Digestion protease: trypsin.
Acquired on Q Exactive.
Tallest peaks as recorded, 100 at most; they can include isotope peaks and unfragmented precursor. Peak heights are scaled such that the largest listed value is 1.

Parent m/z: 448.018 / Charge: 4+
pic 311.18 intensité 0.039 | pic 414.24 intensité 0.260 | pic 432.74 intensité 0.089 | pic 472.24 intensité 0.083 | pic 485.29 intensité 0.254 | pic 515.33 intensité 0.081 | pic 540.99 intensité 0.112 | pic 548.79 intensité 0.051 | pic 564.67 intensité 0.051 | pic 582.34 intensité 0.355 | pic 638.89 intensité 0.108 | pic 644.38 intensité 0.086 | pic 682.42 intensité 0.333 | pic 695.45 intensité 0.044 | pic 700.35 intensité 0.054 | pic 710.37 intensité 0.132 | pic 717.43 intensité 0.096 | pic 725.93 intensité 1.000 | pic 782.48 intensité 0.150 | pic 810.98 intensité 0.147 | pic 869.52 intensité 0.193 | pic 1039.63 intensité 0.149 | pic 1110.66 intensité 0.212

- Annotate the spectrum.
  y4 (414.24), y5 (485.29), y16+++ (540.99), y17+++ (564.67), y6 (582.34), y12++ (638.89), b13-NH3++ (644.38), y13++ (682.42), y14-NH3++ (717.43), y14++ (725.93), y15++ (782.48), y16++ (810.98)

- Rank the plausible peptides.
    PAGLSSSLRPLKPAAAPR 99%

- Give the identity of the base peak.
  m/z 725.93 = y14++; the last 14 residues (SSSLRPLKPAAAPR), charge 2+.

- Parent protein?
  Translocase of chloroplast 159, chloroplastic (TOC159, O81283), residues 740 to 757; number of other genes with the same peptide: 4.

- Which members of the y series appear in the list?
  y4, y5, y6, y12, y13, y14, y15, y16 and y17.